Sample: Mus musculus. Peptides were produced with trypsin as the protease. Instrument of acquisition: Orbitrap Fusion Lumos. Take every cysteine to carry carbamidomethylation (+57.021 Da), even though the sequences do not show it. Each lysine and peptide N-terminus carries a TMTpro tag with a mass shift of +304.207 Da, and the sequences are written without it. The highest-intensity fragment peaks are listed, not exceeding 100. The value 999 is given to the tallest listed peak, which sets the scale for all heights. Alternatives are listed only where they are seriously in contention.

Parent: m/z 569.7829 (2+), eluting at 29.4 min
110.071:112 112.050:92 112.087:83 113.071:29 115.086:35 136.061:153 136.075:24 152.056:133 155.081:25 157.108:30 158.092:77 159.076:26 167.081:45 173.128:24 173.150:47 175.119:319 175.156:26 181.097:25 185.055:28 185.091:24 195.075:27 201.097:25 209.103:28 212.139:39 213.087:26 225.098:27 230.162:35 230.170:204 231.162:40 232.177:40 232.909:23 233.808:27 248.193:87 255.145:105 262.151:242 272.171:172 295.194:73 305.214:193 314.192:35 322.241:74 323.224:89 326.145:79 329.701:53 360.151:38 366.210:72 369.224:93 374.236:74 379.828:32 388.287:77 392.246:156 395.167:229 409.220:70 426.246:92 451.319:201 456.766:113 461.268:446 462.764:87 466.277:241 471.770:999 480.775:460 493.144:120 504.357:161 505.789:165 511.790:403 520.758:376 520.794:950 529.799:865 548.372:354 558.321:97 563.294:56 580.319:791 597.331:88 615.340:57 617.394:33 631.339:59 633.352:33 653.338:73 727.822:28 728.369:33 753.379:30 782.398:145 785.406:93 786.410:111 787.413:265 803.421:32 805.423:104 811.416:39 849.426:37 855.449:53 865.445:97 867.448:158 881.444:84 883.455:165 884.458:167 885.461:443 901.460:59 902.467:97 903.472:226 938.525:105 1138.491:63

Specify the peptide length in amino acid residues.
It has 8 residues.

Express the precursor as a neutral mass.
Multiplying (m/z − 1.00728) by 2 gives a neutral mass of 1137.551 Da.

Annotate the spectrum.
- 520.794: parent-H3PO4²⁺
- 580.319: y(6)
- 461.268: b(2)-H3PO4
- 175.119: y(1)
- 305.214: tag ion
- 272.171: y(2)
- 392.246: b(1)
- 255.145: y(2)-NH3
- 558.321: b(3)-H3PO4
- 426.246: y(4)
- 112.087: immonium R-NH3
- 158.092: y(1)-NH3
- 409.220: y(4)-NH3
- 615.340: b(4)-H3PO4
- 563.294: y(6)-NH3
- 157.108: y(1)-H2O

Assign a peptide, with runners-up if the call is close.
SS(ph)PGPGPR (high, 98%)

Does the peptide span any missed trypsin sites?
The peptide contains none.

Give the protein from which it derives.
Zinc finger protein ZFPM1 (Zfpm1, O35615), residues 650 to 657.

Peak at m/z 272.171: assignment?
m/z 272.171 is assigned as y(2), that is, the last 2 residues (PR), charge 1+.